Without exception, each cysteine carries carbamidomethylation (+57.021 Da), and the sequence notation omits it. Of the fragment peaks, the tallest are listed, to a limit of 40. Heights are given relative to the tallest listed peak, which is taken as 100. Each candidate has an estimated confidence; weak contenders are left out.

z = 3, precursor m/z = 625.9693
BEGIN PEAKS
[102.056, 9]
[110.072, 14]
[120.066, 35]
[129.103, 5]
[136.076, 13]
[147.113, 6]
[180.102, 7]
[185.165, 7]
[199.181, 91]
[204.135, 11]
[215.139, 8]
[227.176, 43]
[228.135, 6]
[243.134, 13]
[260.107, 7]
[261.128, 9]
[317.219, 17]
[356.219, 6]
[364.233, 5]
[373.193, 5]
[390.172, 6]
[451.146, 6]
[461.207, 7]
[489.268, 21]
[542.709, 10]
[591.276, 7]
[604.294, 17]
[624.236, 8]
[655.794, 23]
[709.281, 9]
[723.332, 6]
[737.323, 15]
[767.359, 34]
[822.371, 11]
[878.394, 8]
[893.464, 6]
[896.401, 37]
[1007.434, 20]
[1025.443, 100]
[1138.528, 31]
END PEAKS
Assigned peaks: {"y_1": 120.066, "b_2": 227.176, "b_3": 364.233, "b_7": 767.359, "b_10++": 591.276, "b_11++": 655.794, "b_12++": 737.323, "b_14++": 822.371, "y_1-H2O": 102.056, "y_2-H2O": 215.139, "a_2": 199.181, "Imm-H": 110.072, "Imm-Y": 136.076}
Proposed peptide: LIHNDSSYNHEYLGIT
Estimated confidence: firm
Mods: none
Molecular formula: C83H122N22O28
Intensity explained: 44%
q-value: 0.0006

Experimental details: The digesting enzyme was trypsin. Fragmented by HCD.